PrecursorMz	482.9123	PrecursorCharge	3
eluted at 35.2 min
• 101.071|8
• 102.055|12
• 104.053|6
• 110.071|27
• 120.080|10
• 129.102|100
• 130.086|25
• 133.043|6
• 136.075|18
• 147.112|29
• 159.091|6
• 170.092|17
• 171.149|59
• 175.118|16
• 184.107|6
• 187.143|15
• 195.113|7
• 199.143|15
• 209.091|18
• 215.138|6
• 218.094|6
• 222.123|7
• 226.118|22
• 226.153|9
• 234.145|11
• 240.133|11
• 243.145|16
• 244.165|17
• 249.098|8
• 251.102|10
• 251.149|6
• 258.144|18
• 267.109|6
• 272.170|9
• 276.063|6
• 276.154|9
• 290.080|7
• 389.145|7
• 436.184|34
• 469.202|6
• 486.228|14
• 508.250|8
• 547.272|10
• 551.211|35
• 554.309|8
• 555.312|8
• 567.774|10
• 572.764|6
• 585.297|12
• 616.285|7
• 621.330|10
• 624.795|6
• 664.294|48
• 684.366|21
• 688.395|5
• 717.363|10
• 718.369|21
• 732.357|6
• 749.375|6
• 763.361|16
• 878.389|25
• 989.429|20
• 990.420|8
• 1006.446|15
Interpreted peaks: y1 +K at 147.112, y2 +E at 276.154, y3 +C[+57.0215] at 436.184, y4 +D at 551.211, y5 +L at 664.294, y6 +V at 763.361, y7 +D at 878.389, y8 +Q at 1006.446, y9^2+ +K at 567.774, y10^2+ +N at 624.795, b2 +VV at 199.143, b6 at 684.366, y1-18 at 129.102, y1-17 at 130.086, y2-18 at 258.144, y8-17 at 989.429, y10-17^2+ at 616.285, a2 at 171.149, NK internal at 243.145, DC[+57.0215] internal at 276.063, C[+57.0215]E internal at 290.080, LDC[+57.0215] internal at 389.145, NKQD internal at 486.228, Imm-Q at 101.071, Imm-E at 102.055, Imm-C(cam) at 133.043
Best candidate: VVNKQDVLDC[+57.0215]EK
Reliability: very high
Molecular formula: C60H103N17O22S
Calculated mass: 1445.7184 Da
Protein: Nodal modulator 3,Nodal modulator 1,Nodal modulator 2 (MEDL_24300, A0A8S3RPJ4)
Location: 233-244
Protein's organism: Mytilus edulis

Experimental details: The sample was taken from Mytilus edulis. Sample conditions: material: digestive gland mitochondria; extract: phosphoprotein enrichment; treatment: hypoxia-reoxygenation (10 min anoxia, 15 min reoxygenation). Proteolysis was carried out with trypsin. MS used: Q Exactive.